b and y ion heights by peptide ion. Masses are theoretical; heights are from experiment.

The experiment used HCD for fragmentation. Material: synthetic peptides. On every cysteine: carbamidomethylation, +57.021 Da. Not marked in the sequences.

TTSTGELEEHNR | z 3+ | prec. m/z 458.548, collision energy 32
175.119 : 15% = y1; 203.103 : 45% = b2; 213.614 : 5% = y3²⁺; 289.162 : 24% = y2; 342.657 : 10% = y5²⁺;
399.199 : 32% = y6²⁺; 426.221 : 49% = y3; 463.720 : 12% = y7²⁺; 492.231 : 95% = y8²⁺; 542.755 : 73% = y9²⁺;
555.263 : 64% = y4; 586.271 : 100% = y10²⁺; 636.794 : 22% = y11²⁺; 684.306 : 75% = y5; 797.390 : 60% = y6;
926.433 : 16% = y7; 983.454 : 48% = y8; 1084.502 : 4% = y9

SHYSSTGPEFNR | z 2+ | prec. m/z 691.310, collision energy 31
175.119 : 3% = y1; 225.098 : 100% = b2; 289.162 : 2% = y2; 388.162 : 32% = b3; 436.230 : 5% = y3;
454.217 : 1% = y8²⁺; 475.194 : 6% = b4; 562.226 : 1% = b5; 565.273 : 1% = y4; 579.265 : 1% = y10²⁺;
647.794 : 10% = y11²⁺; 662.326 : 7% = y5; 663.273 : 1% = b6; 719.347 : 14% = y6; 817.348 : 1% = b8;
820.395 : 10% = y7; 907.427 : 16% = y8; 946.390 : 1% = b9; 994.459 : 51% = y9; 1093.458 : 1% = b10;
1157.522 : 67% = y10; 1207.501 : 1% = b11

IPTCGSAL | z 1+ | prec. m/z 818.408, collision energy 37
132.102 : 13% = y1; 203.139 : 20% = y2; 211.144 : 85% = b2; 290.171 : 11% = y3; 312.192 : 45% = b3;
472.222 : 23% = b4; 507.223 : 39% = y5; 529.244 : 13% = b5; 608.271 : 15% = y6; 616.276 : 8% = b6;
687.313 : 30% = b7; 705.324 : 100% = y7

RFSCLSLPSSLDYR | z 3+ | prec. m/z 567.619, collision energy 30
175.119 : 11% = y1; 276.123 : 3% = b4²⁺; 338.182 : 49% = y2; 376.181 : 11% = b6²⁺; 391.209 : 3% = b3;
419.209 : 43% = y7²⁺; 453.209 : 4% = y3; 481.250 : 7% = b8²⁺; 551.240 : 18% = b4; 566.293 : 5% = y4;
568.282 : 99% = b10²⁺; 653.325 : 17% = y5; 664.324 : 9% = b5; 682.337 : 2% = b12²⁺; 740.357 : 34% = y6;
751.356 : 40% = b6; 837.410 : 100% = y7; 864.440 : 37% = b7; 950.494 : 4% = y8

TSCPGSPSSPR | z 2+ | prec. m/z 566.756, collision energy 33
189.087 : 2% = b2; 272.172 : 3% = y2; 349.118 : 4% = b3; 392.701 : 18% = y8²⁺; 472.716 : 21% = y9²⁺;
543.289 : 26% = y5; 630.321 : 5% = y6; 687.342 : 9% = y7; 784.395 : 100% = y8; 944.425 : 5% = y9

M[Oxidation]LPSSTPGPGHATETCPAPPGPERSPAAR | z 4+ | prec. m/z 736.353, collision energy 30
175.119 : 6% = y1; 261.127 : 47% = b2; 329.193 : 3% = y6²⁺; 358.180 : 4% = b3; 378.872 : 2% = y11³⁺;
414.246 : 1% = y4; 434.902 : 2% = y13³⁺; 442.241 : 1% = y8²⁺; 445.212 : 4% = b4; 488.246 : 1% = y14³⁺;
501.278 : 1% = y5; 519.278 : 2% = y10²⁺; 532.244 : 1% = b5; 539.753 : 1% = b11²⁺; 567.804 : 15% = y11²⁺;
603.323 : 2% = y12²⁺; 622.304 : 1% = y18³⁺; 633.291 : 1% = b6; 651.849 : 29% = y13²⁺; 657.379 : 1% = y6;
667.990 : 3% = y19³⁺; 686.997 : 1% = y20³⁺; 719.348 : 10% = y21³⁺; 730.344 : 1% = b7; 731.865 : 7% = y14²⁺;
738.355 : 7% = y22³⁺; 770.706 : 96% = y23³⁺; 782.388 : 10% = y15²⁺; 804.389 : 12% = y24³⁺; 833.400 : 9% = y25³⁺;
846.910 : 6% = y16²⁺; 862.410 : 14% = y26³⁺; 894.761 : 100% = y27³⁺; 897.434 : 15% = y17²⁺; 932.456 : 2% = y28³⁺;
932.952 : 12% = y18²⁺; 1001.482 : 4% = y19²⁺; 1029.992 : 2% = y20²⁺; 1078.519 : 6% = y21²⁺; 1107.029 : 6% = y22²⁺;
1134.601 : 1% = y11; 1155.556 : 24% = y23²⁺; 1249.596 : 2% = y25²⁺; 1250.583 : 2% = b13; 1293.112 : 1% = y26²⁺

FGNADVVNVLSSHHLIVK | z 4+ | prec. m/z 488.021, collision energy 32
147.113 : 49% = y1; 205.097 : 10% = b2; 246.181 : 51% = y2; 305.208 : 2% = y5²⁺; 307.515 : 1% = y8³⁺;
319.140 : 22% = b3; 345.210 : 2% = y9³⁺; 359.265 : 15% = y3; 373.737 : 16% = y6²⁺; 390.177 : 18% = b4;
417.253 : 19% = y7²⁺; 460.769 : 77% = y8²⁺; 472.349 : 13% = y4; 505.204 : 68% = b5; 517.311 : 100% = y9²⁺;
566.846 : 29% = y10²⁺; 604.273 : 52% = b6; 609.408 : 26% = y5; 623.867 : 53% = y11²⁺; 673.401 : 12% = y12²⁺;
703.341 : 6% = b7; 722.935 : 2% = y13²⁺; 746.467 : 12% = y6; 780.449 : 2% = y14²⁺; 815.967 : 1% = y15²⁺;
817.384 : 6% = b8; 833.499 : 12% = y7; 916.452 : 1% = b9; 920.531 : 35% = y8; 1033.615 : 23% = y9;
1132.684 : 2% = y10; 1246.727 : 1% = y11

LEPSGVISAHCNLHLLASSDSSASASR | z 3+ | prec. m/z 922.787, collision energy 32
175.119 : 16% = y1; 243.134 : 30% = b2; 333.188 : 5% = y3; 420.220 : 8% = y4; 491.257 : 4% = y5;
578.289 : 5% = y6; 583.309 : 10% = b6; 665.321 : 58% = y7; 694.842 : 19% = y14²⁺; 751.384 : 11% = y15²⁺;
758.372 : 11% = b14²⁺; 780.348 : 16% = y8; 814.914 : 4% = b15²⁺; 867.380 : 27% = y9; 888.421 : 13% = y17²⁺;
954.412 : 81% = y10; 956.950 : 39% = y18²⁺; 992.469 : 20% = y19²⁺; 1025.449 : 100% = y11; 1035.985 : 58% = y20²⁺;
1092.527 : 59% = y21²⁺; 1138.533 : 92% = y12; 1138.552 : 92% = b22²⁺; 1142.061 : 7% = y22²⁺; 1170.572 : 17% = y23²⁺;
1214.088 : 22% = y24²⁺; 1251.618 : 53% = y13; 1262.614 : 54% = y25²⁺; 1388.676 : 25% = y14; 1501.760 : 11% = y15;
1775.834 : 4% = y17